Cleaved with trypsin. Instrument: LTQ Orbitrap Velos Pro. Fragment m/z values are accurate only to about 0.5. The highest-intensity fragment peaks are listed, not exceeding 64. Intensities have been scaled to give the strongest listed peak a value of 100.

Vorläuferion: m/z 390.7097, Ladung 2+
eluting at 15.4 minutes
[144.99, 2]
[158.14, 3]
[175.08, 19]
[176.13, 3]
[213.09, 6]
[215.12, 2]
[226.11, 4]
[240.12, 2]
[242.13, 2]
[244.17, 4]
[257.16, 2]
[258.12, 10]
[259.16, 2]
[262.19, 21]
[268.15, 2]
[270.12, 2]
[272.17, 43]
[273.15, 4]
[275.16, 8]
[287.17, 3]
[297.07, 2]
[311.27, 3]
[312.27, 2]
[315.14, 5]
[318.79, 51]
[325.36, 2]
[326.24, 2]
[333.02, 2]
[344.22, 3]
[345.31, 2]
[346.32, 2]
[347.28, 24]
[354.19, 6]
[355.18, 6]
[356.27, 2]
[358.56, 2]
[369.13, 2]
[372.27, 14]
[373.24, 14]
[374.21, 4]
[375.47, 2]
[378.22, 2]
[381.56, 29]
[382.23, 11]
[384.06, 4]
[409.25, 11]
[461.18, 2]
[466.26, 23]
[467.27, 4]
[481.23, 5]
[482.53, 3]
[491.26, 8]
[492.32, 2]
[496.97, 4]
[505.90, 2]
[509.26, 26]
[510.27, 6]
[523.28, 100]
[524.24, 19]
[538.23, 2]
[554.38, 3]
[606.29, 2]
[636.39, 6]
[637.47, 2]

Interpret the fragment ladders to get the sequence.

At charge 2+, a precursor m/z of 390.7097 gives a neutral mass of 779.405 Da.

From a start of water plus a proton (19.018), the y ions read from the C-terminal end:
y1 175.08: +156.06 = R
y2 272.17: +97.09 = P
y3 409.25: +137.08 = H
y4 466.26: +57.01 = G
y5 523.28: +57.02 = G
y6 636.39: +113.11 = L/I
Last y -> MH+ (whole peptide): 144.02 = possibly G + S

b ions read from the N-terminal end; the starting point is a proton (1.007):
b2 144.99: +143.98 = possibly G + S
b3 258.12: +113.13 = L/I
b4 315.14: +57.02 = G
b5 372.27: +57.13 = G
b6 509.26: +136.99 = H
b7 606.29: +97.03 = P
From the final b ion to the whole peptide (MH+ minus water): 156.11 = R

What the steps support is [143.98]LGGHPR; they leave the rest open. L stands for leucine or isoleucine, which have the same mass.

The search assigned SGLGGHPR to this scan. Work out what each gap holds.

Gap 143.98 -> SG (144.053)
The whole peptide comes to 779.404 Da, against 779.405 measured.

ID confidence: 0.99
Peak labels:
  175.08 y(1)
  272.17 y(2)
  409.25 y(3)
  466.26 y(4)
  523.28 y(5)
  262.19 y(5)^2+
  636.39 y(6)
  318.79 y(6)^2+
  347.28 y(7)^2+
  144.99 b(2)
  258.12 b(3)
  315.14 b(4)
  372.27 b(5)
  509.26 b(6)
  606.29 b(7)
  158.14 y(1)-NH3
  297.07 b(4)-H2O
  354.19 b(5)-H2O
  491.26 b(6)-H2O
  287.17 a(4)
  344.22 a(5)
  481.23 a(6)
  381.56 prec-H2O^2+
  467.27 y(4) isotope
  492.32 b(6)-H2O isotope
  510.27 b(6) isotope
  524.24 y(5) isotope
  637.47 y(6) isotope